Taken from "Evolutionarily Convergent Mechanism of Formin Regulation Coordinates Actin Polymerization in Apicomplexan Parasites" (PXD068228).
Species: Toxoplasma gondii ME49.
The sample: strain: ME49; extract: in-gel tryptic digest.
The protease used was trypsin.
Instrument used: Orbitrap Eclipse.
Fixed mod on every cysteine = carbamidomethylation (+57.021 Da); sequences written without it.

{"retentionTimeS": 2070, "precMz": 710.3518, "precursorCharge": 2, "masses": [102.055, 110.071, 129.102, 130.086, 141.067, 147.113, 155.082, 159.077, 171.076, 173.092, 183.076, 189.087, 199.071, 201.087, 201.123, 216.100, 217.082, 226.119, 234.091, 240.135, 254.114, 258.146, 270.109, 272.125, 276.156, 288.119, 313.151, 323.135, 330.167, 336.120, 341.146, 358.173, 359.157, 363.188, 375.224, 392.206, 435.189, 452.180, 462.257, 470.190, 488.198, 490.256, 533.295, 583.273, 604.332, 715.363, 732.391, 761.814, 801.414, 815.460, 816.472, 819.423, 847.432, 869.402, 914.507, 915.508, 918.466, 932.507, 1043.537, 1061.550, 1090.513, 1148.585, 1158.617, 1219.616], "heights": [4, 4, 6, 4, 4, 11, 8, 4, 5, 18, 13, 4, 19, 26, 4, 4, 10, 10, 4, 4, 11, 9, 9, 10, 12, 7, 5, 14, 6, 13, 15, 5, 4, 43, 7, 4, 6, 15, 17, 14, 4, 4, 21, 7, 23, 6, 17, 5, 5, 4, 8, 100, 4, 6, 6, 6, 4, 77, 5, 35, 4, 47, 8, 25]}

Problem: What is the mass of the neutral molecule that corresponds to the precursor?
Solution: Neutral mass: 1418.689 Da; formula: (m/z − 1.00728) × 2.

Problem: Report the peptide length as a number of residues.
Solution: 14 residues in total.

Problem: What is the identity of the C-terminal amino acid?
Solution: Residue: lysine (K).

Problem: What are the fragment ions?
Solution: 147.11 y1 +K, 276.16 y2 +E, 363.19 y3 +S, 462.26 y4 +V, 533.30 y5 +A, 604.33 y6 +A, 732.39 y7 +Q, 819.42 y8 +S, 932.51 y9 +L, 1061.55 y10 +E, 1148.59 y11 +S, 1219.62 y12 +A, 201.09 b2 +EA, 272.13 b3 +A, 359.16 b4 +S, 488.20 b5 +E, 129.10 y1-H2O, 130.09 y1-NH3, 258.15 y2-H2O, 715.36 y7-NH3, 801.41 y8-H2O, 1043.54 y10-H2O, 183.08 b2-H2O, 254.11 b3-H2O, 341.15 b4-H2O, 470.19 b5-H2O, 583.27 b6-H2O, 869.40 b9-H2O, 102.06 a1, 173.09 a2, 141.07 AS-H2O internal, 159.08 AS internal, 189.09 SE-CO internal, 199.07 SE-H2O internal, 201.12 LS internal, 216.10 SQ internal, 217.08 SE internal, 270.11 ASE-H2O internal, 288.12 ASE internal, 358.17 SQAA internal

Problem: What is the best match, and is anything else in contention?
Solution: EAASELSQAAVSEK
Reliability: confident, 99%
Probable second peptide in the scan: TEVGDAATGGLADSR [z=2] - 330.17 b3, 847.43 y9, 918.47 y10, 1090.51 y12